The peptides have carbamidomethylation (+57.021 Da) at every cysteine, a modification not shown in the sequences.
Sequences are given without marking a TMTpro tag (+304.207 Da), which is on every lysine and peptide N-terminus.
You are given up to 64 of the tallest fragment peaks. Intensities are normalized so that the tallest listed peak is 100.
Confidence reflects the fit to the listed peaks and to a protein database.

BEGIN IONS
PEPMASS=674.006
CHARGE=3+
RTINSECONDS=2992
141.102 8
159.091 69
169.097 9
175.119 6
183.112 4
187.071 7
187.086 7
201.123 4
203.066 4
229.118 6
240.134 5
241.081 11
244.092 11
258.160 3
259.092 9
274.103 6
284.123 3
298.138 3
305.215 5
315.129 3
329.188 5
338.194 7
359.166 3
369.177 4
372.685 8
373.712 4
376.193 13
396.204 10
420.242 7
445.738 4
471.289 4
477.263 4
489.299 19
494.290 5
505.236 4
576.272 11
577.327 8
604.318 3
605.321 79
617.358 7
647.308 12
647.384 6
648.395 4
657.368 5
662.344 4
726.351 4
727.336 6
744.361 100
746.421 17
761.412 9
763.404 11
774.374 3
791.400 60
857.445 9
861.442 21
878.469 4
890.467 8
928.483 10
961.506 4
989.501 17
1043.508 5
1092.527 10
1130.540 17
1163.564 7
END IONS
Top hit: DGQWVSDALPAAEGGSR (99%)
Modified residues: only the fixed ones | Formula: C80[13C]7H135N23[15N]2O30 | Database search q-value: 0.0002 | From protein: Chromodomain-helicase-DNA-binding protein 1-like (CHD1L, Q86WJ1) | Observed mass: 2018.996 Da
What each peak is: 141.102 [internal PA-CO], 159.091 [Imm-W], 169.097 [internal PA], 175.119 [y1], 187.071 [internal DA], 203.066 [internal SD], 240.134 [internal PAA], 244.092 [internal EGG], 274.103 [internal SDA], 305.215 [tag ion], 315.129 [internal AEGG], 359.166 [y4-NH3], 369.177 [internal PAAE], 372.685 [y8 2+], 376.193 [y4], 420.242 [b1], 477.263 [b2], 505.236 [y5], 576.272 [y6], 577.327 [a3], 605.321 [b3], 647.308 [y7], 726.351 [y8-H2O], 727.336 [y8-NH3], 744.361 [y8], 763.404 [a4], 774.374 [b4-NH3], 791.400 [b4], 857.445 [y9], 890.467 [b5], 928.483 [y10], 1043.508 [y11], 1092.527 [b7], 1130.540 [y12], 1163.564 [b8]

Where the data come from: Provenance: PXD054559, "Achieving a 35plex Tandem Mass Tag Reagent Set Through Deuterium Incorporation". Sample from Homo sapiens. Sample conditions: material: cells. Digestion protease: trypsin. Fragmentation was done with HCD.